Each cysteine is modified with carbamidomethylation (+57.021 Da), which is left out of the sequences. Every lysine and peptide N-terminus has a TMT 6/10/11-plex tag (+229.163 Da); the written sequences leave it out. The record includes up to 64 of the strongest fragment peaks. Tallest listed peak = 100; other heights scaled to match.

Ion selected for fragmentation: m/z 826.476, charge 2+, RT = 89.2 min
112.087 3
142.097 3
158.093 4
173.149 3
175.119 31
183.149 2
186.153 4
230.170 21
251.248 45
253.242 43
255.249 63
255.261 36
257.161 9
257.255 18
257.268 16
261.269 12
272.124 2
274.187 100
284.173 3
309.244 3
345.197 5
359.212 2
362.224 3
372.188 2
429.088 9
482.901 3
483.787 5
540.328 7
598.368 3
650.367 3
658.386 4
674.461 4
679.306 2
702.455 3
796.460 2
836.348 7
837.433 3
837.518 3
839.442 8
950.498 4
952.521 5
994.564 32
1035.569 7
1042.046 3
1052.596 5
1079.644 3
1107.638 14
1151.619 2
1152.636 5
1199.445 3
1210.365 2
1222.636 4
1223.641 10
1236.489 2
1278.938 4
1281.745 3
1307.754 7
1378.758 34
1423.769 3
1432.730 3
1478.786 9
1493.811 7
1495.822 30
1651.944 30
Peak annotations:
| m/z | ion |
|---|---|
| 175.119 | y1 |
| 274.187 | y2 |
| 658.386 | y6 |
| 950.498 | y8 |
| 1307.754 | y9 |
| 345.197 | b1 |
| 702.455 | b2 |
| 994.564 | b4 |
| 1107.638 | b5 |
| 1378.758 | b8 |
| 158.093 | y1-NH3 |
| 257.161 | y2-NH3 |
| 372.188 | y3-NH3 |
| 674.461 | a2 |
| 837.518 | a3 |
| 1079.644 | a5 |
| 1651.944 | p |
| 272.124 | internal VGD |
| 650.367 | internal KYE |
| 112.087 | immonium R-NH3 |
| 230.170 | cleaved tag |
Assignment: DKYEIVGDVR
Assignment confidence: very high
PTMs: only the fixed ones | Share of listed intensity explained: 43% | Bonds covered: 6 of 9 | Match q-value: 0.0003 | Order not shown by the fragments: Y3-E4, V6-D8

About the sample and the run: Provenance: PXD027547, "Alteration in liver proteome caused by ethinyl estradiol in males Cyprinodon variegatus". This one is from Cyprinodon variegatus. Digested with trypsin. Mass spectrometer: LTQ Orbitrap Elite.